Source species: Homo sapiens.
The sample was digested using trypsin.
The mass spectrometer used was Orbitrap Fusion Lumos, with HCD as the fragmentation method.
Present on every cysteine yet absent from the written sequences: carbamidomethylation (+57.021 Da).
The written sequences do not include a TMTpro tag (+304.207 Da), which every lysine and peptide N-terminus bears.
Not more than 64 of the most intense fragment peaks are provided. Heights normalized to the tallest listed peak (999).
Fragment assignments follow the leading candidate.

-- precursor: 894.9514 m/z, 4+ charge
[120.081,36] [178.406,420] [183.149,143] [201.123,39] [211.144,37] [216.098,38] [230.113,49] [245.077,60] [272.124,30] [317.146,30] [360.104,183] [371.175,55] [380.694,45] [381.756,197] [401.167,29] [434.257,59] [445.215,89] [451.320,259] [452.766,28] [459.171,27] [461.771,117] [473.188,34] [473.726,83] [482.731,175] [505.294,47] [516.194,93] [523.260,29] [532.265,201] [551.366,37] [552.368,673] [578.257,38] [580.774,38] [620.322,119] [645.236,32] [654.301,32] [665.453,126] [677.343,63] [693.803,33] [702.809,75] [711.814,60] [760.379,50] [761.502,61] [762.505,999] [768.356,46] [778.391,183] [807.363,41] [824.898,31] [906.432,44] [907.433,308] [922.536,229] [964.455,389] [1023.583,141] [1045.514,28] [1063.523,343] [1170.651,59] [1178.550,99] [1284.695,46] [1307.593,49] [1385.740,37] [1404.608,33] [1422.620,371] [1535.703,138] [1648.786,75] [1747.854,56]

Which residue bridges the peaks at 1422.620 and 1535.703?
Gap 113.083: leucine or isoleucine (L/I), residue mass 113.084.

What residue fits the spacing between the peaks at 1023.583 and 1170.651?
The distance between the peaks is 147.068, which fits the residue mass of phenylalanine (F), 147.068.

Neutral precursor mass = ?
3575.776 Da = 4 × (m/z − 1.00728).

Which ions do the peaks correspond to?
451.320,y1+ +K
552.368,y2+ +T
665.453,y3+ +I
762.505,y4+ +P
381.756,y4++
922.536,y5+ +C
461.771,y5++
1023.583,y6+ +T
1170.651,y7+ +F
1284.695,y8+ +N
1385.740,y9+ +T
434.257,b1+ +E
505.294,b2+ +A
620.322,b3+ +D
677.343,b4+ +G
778.391,b5+ +T
907.433,b6+ +E
964.455,b7+ +G
1063.523,b8+ +V
1178.550,b9+ +D
1307.593,b10+ +E
1422.620,b11+ +D
1535.703,b12+ +I
1648.786,b13+ +I
1747.854,b14+ +V
452.766,y5-H2O++
760.379,b5-H2O+
1045.514,b8-H2O+
1404.608,b11-H2O+
183.149,int. PI-CO
201.123,int. VT
211.144,int. PI
216.098,int. QS
230.113,int. TQ
245.077,int. DE
272.124,int. GVD
317.146,int. TQS
360.104,int. DED
371.175,int. CPI
401.167,int. EGVD
459.171,int. VDED
473.188,int. DEDI
120.081,imm. F

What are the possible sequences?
{"EADGTEGVDEDIIVTQSQTNFTCPITK": "99%"}